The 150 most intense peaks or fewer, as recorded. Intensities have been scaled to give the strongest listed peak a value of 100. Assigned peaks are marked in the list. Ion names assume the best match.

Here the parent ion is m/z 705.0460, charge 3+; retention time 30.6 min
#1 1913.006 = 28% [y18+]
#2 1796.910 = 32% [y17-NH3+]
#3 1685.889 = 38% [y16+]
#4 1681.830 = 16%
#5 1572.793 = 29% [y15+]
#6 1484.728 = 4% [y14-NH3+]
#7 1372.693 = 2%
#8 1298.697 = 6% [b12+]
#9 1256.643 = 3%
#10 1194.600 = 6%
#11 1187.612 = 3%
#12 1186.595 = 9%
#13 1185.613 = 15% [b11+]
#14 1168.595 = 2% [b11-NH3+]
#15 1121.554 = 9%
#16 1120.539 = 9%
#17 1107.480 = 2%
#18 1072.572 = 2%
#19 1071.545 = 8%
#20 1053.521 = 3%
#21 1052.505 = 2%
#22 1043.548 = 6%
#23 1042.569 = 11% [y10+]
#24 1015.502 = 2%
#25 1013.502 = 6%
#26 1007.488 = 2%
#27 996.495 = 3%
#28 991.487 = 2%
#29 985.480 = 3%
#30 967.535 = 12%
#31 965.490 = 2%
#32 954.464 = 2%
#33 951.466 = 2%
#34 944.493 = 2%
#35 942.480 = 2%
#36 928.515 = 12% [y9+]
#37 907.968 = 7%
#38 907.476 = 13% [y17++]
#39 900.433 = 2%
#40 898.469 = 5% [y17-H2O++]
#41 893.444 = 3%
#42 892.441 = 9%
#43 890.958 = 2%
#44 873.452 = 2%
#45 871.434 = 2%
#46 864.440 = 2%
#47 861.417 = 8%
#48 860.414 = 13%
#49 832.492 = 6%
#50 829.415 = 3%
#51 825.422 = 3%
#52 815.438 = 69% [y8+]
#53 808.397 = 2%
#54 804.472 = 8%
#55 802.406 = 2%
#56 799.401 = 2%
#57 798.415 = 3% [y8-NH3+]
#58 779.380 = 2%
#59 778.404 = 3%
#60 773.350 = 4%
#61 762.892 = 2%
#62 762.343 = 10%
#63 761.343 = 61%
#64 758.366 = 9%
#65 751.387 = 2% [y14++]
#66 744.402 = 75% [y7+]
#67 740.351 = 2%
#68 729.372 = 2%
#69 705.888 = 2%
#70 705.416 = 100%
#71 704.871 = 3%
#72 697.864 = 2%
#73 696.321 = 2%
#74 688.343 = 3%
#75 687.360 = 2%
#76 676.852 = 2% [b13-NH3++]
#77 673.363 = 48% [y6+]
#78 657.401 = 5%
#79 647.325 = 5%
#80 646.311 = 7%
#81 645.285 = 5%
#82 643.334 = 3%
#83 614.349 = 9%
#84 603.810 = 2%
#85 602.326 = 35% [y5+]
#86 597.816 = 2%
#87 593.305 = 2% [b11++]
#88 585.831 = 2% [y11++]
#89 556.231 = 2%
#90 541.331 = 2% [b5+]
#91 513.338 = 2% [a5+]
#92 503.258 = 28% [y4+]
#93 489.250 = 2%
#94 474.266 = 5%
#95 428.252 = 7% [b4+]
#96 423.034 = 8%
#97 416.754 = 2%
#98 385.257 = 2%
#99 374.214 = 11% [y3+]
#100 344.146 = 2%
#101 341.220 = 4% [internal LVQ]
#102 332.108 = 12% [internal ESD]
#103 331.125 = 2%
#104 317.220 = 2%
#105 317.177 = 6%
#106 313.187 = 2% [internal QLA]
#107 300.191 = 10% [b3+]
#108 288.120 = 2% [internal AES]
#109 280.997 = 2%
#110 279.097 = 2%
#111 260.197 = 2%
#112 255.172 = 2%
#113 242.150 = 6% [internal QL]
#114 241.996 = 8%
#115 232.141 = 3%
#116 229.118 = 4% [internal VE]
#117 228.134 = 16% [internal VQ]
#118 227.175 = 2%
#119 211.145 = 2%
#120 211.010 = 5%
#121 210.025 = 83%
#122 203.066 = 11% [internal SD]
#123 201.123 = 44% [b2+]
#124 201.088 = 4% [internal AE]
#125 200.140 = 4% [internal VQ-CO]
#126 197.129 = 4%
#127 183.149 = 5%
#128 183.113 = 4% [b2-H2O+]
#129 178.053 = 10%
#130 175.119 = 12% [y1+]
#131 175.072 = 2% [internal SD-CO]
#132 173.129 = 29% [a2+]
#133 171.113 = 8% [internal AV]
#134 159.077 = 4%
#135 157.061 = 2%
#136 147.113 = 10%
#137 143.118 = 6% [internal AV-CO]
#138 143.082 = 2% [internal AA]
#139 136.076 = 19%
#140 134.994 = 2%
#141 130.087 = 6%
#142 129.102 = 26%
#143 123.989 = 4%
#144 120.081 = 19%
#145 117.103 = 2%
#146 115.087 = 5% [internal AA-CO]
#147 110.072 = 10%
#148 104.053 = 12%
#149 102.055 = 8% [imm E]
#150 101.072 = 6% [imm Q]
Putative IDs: {"SLVQLAESDKNLAAAVEQAR": "99%"}
Modifications: none; Chemical formula: C89H153N27O32; Mass error: -0.6 ppm; Intensity explained: 49%; Backbone bonds with an ion: 15 of 19; Precursor neutral mass: 2112.116 Da

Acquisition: The sample was taken from Acanthamoeba castellanii str. Neff. Proteomic identification of cyst wall proteins of Acanthamoeba castellanii from purified mature cyst walls. Biological replicates were digested in solution or in gel with trypsin or chymotrypsin and analysed by LC-MS/MS to identify lectin families. Enzymatic digestion was performed using trypsin.